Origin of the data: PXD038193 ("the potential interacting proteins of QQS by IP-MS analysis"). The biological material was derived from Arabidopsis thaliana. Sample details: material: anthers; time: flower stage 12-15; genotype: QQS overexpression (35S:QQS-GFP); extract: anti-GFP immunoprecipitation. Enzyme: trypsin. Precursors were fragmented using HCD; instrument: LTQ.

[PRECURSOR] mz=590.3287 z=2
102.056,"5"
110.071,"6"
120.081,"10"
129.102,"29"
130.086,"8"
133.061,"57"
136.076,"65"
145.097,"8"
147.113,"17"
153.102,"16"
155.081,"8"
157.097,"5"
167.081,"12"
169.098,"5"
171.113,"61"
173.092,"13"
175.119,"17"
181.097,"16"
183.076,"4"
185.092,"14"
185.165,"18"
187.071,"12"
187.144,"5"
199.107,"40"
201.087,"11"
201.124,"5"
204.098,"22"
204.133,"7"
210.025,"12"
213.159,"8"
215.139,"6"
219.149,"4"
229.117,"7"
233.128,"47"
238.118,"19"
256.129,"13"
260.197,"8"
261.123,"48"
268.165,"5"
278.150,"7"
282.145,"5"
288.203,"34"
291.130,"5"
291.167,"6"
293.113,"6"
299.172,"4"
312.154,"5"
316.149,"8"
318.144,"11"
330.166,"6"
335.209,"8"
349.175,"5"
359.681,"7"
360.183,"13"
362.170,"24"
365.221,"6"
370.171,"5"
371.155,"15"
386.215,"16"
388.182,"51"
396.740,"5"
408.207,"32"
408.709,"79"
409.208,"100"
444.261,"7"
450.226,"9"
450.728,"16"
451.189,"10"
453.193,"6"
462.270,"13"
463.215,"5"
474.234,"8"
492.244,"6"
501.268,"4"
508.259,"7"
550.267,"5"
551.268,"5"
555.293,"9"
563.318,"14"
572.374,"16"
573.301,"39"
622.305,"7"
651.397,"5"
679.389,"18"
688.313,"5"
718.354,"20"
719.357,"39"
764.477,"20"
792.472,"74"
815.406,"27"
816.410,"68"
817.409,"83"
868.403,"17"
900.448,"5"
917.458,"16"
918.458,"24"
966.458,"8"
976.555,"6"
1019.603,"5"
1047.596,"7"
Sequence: TAGRPPVLPSAN (firm)
Mods: none | Chemical formula: C51H86N16O16 | Error: +1.8 ppm | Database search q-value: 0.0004 | Order taken from the database: T1-A2, G3-R4, P5-V7
Peak labels: 133.061 [y1 +N], 204.098 [y2 +A], 291.130 [y3 +S], 388.182 [y4 +P], 501.268 [y5 +L], 173.092 [b2 +TA], 386.215 [b4 +GR], 679.389 [b7 +PPV], 792.472 [b8 +L], 396.740 [b8^2], 976.555 [b10 +PS], 1047.596 [b11 +A], 187.071 [y2-17], 370.171 [y4-18], 371.155 [y4-17], 155.081 [b2-18], 145.097 [a2], 651.397 [a7], 764.477 [a8], 1019.603 [a11]